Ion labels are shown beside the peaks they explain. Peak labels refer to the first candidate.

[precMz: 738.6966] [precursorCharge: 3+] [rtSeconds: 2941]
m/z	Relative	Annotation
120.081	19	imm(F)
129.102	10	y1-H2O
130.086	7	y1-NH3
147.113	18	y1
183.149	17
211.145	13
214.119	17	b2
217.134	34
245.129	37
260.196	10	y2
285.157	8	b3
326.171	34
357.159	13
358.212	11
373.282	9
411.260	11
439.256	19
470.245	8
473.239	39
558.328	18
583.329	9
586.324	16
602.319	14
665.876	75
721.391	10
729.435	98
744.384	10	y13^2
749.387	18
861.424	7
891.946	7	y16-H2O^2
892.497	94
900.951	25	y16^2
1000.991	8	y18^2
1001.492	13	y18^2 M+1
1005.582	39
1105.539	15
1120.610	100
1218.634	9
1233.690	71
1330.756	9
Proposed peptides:
1. VNAEPTDGFFVAQQLAEVIK + a calcium ion in place of two protons (+37.947 Da) (site open) (weak, 40%)
Measured neutral mass: 2213.068 Da

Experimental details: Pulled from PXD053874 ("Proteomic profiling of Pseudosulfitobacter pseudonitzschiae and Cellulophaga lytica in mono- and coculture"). Species in the dataset: Cellulophaga lytica and Pseudosulfitobacter pseudonitzschiae. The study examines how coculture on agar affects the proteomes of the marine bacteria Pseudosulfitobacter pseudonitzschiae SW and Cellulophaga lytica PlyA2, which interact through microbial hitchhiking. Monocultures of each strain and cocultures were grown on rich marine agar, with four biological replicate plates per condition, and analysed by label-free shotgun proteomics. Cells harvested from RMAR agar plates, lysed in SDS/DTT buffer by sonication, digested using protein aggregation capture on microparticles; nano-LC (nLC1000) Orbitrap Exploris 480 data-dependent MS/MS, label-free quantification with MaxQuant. Sample conditions: material: cells from agar colonies; medium: RMAR agar (1.2% agar). Proteins were digested with trypsin. Fragmentation by HCD; spectra measured on Orbitrap Exploris 480.